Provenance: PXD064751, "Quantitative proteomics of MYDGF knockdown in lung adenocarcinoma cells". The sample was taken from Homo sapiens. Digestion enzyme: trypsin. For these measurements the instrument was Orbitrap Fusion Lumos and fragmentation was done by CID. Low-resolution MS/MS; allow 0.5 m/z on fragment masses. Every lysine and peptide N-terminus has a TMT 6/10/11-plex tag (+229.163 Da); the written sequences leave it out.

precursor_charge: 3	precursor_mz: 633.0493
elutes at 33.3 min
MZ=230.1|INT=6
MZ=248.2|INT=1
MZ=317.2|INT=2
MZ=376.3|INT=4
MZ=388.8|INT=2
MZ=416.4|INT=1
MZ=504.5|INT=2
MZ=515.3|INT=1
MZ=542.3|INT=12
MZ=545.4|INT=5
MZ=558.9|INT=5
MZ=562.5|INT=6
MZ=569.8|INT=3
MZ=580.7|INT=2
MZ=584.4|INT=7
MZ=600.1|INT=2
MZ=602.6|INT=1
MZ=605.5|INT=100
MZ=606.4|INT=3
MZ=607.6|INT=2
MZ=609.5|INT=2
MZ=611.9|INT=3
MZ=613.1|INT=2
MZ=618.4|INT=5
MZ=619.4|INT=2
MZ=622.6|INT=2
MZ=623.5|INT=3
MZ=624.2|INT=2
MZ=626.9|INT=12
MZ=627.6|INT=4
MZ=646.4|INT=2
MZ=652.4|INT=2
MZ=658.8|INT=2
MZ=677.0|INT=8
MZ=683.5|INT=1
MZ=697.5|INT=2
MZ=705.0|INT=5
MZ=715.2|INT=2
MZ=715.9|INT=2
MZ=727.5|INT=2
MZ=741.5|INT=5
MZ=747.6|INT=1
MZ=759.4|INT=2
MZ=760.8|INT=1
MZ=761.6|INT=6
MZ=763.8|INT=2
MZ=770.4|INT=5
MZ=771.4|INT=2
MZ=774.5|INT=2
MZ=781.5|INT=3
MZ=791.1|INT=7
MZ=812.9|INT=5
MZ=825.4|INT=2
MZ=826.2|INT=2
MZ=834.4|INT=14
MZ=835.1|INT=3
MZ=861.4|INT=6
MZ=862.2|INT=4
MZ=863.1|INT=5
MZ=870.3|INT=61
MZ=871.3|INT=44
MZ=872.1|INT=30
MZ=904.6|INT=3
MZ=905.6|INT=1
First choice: SVETLKEM(diox)IK, probability 40%
Fragment ions: 626.9 y6^2; 677.0 y7^2; 791.1 y9^2; 761.6 b9^2; 558.9 b6^2; 705.0 b8^2; 545.4 b3; 376.3 y1; 623.5 b7^2; 781.5 y4; 652.4 y3; 759.4 b5